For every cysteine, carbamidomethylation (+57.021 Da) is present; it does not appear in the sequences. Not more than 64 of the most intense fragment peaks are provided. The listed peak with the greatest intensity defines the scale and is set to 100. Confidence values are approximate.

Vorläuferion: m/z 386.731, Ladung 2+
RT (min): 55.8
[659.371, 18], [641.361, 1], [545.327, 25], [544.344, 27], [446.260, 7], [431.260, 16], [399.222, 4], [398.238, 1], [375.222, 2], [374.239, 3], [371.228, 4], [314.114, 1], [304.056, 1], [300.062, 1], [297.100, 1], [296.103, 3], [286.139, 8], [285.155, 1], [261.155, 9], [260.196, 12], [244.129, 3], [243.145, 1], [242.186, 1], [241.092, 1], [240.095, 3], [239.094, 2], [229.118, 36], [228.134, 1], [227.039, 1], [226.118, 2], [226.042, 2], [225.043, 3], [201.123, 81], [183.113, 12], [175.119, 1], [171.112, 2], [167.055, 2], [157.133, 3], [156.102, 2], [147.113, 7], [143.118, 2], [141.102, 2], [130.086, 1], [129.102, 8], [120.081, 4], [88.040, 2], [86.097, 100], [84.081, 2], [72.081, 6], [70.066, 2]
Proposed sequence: LDLGLNK
Conf.: 99%
Elemental formula: C34H61N9O11
Monoisotopic mass: 771.4491 Da
Share of listed intensity explained: 77%
Backbone bonds with an ion: 6 of 6
Precursor neutral mass: 771.447 Da
Interpreted peaks:
[659.371, 18] = y6, [641.361, 1] = y6-H2O, [545.327, 25] = n/a, [544.344, 27] = y5, [446.260, 7] = n/a, [431.260, 16] = y4, [399.222, 4] = b4, [398.238, 1] = internal-LGLN, [375.222, 2] = n/a, [374.239, 3] = y3, [371.228, 4] = a4, [314.114, 1] = n/a, [304.056, 1] = n/a, [300.062, 1] = n/a, [297.100, 1] = n/a, [296.103, 3] = n/a, [286.139, 8] = internal-DLG, [285.155, 1] = internal-GLN, [261.155, 9] = y2, [260.196, 12] = n/a, [244.129, 3] = y2-NH3, [243.145, 1] = y2-H2O, [242.186, 1] = n/a, [241.092, 1] = n/a, [240.095, 3] = n/a, [239.094, 2] = n/a, [229.118, 36] = b2, [228.134, 1] = internal-LN, [227.039, 1] = n/a, [226.118, 2] = n/a, [226.042, 2] = n/a, [225.043, 3] = n/a, [201.123, 81] = a2, [183.113, 12] = n/a, [175.119, 1] = n/a, [171.112, 2] = internal-LG, [167.055, 2] = n/a, [157.133, 3] = n/a, [156.102, 2] = n/a, [147.113, 7] = y1, [143.118, 2] = internal-LG-CO, [141.102, 2] = n/a, [130.086, 1] = y1-NH3, [129.102, 8] = y1-H2O, [120.081, 4] = n/a, [88.040, 2] = imm. D, [86.097, 100] = imm. L/I, [84.081, 2] = imm. K-NH3, [72.081, 6] = n/a, [70.066, 2] = n/a

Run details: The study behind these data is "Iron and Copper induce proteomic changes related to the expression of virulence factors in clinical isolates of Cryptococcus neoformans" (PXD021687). Species: Cryptococcus neoformans VNI. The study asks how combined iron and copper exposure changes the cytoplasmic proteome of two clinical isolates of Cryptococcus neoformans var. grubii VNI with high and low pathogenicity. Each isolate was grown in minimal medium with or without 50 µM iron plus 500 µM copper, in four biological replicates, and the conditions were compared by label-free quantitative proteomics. Sample conditions: strain: clinical isolate 2807 (VNI); material: cytoplasmic protein extract of yeast cells; medium: minimal medium. Protease used: trypsin. These spectra were measured on Q Exactive HF.